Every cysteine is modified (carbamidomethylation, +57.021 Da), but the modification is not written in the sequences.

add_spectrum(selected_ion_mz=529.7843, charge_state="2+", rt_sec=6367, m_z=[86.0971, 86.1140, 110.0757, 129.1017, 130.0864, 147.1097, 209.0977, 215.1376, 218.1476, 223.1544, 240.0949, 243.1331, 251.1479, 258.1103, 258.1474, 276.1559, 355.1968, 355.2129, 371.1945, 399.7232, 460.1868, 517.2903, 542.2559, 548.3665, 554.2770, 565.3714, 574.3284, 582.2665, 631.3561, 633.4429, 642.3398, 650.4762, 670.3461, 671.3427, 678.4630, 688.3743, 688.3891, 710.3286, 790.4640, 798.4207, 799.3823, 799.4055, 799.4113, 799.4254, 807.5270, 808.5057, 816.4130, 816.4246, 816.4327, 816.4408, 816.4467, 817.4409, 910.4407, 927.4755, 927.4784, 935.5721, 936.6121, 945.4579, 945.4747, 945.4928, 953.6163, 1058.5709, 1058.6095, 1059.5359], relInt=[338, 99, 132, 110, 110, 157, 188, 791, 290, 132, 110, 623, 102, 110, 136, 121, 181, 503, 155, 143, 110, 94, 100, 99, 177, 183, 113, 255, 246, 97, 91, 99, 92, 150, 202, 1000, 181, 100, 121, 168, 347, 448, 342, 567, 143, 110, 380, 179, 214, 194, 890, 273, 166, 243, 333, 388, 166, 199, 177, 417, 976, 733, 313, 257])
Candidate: IEQGYIHAK - 0.99
Mods: none; Elemental formula: C48H75N13O14; Precursor mass error: -1.5 ppm; Intensity explained: 32%; Bond coverage: 6 of 8; Precursor neutral mass: 1057.554 Da; Order not fixed by the main ion series: Y5-I6, A8-K9
Peak assignments: 86.0971 imm(L/I), 129.1017 y1-H2O, 130.0864 y1-NH3, 215.1376 a2, 218.1476 y2, 243.1331 b2, 355.2129 y3, 371.1945 b3, 631.3561 y5, 671.3427 y6-NH3, 688.3743 y6, 799.4113 y7-NH3, 816.4327 y7, 927.4755 y8-H2O, 945.4747 y8

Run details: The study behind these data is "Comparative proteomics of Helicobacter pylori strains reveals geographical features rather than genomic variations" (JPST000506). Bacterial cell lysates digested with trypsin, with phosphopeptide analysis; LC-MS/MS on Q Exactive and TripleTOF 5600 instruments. Digested with trypsin.